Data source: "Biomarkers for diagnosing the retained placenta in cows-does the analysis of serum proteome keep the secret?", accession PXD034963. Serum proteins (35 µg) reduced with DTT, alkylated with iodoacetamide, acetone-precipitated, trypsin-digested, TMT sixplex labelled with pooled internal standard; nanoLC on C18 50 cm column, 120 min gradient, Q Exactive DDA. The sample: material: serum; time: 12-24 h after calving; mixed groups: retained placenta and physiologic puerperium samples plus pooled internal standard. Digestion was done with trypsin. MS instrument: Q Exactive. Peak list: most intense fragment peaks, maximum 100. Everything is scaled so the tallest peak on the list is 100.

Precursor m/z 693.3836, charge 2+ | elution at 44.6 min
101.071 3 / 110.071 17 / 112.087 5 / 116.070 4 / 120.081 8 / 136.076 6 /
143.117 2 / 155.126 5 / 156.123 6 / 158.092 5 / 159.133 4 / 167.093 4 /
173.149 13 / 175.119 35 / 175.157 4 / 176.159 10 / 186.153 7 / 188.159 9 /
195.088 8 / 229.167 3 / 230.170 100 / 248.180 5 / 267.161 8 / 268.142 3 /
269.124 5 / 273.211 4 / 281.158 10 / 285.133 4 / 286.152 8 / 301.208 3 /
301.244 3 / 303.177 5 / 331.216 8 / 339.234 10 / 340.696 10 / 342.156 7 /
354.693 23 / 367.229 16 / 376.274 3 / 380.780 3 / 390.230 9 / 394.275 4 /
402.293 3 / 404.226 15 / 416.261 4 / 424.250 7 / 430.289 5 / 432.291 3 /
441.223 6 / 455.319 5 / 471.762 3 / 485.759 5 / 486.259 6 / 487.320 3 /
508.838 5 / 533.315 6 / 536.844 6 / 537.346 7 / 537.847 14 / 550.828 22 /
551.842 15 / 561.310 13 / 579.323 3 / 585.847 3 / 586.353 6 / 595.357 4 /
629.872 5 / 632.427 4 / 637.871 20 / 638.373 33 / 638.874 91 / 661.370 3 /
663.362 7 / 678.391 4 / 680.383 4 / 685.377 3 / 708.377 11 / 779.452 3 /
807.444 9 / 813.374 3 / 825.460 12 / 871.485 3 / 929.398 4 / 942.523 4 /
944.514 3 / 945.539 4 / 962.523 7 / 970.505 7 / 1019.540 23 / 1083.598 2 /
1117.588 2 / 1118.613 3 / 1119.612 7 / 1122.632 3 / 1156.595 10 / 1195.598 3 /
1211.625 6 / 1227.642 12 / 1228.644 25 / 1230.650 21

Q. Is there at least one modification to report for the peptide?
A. Yes, namely a TMT 6/10/11-plex tag on the N-terminus.

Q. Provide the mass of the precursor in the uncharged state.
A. By the relation M = (m/z − 1.00728) × 2, M is 1384.753 Da.

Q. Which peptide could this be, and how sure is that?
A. (tmt)-HGHFVYIQR - 0.99

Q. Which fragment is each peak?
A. 175.12: y1, 303.18: y2, 416.26: y3, 579.32: y4, 678.39: y5, 825.46: y6, 962.52: y7, 1019.54: y8, 367.23: b1, 424.25: b2, 561.31: b3, 708.38: b4, 354.69: b4++, 807.44: b5, 404.23: b5++, 970.51: b6, 485.76: b6++, 1083.60: b7, 158.09: y1-NH3, 286.15: y2-NH3, 661.37: y5-NH3, 339.23: a1, 533.32: a3, 680.38: a4, 779.45: a5, 342.16: int GHF, 441.22: int GHFV, 101.07: immonium Q, 110.07: immonium H, 112.09: immonium R-NH3, 120.08: immonium F, 136.08: immonium Y, 230.17: tag ion, 486.26: b6++ M+1

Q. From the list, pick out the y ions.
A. y1, y2, y3, y4, y5, y6, y7 and y8.

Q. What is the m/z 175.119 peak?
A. It is y1 at m/z 175.119: the last residue (R), charge 1+.

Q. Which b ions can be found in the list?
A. b1, b2, b3, b4, b5, b6 and b7.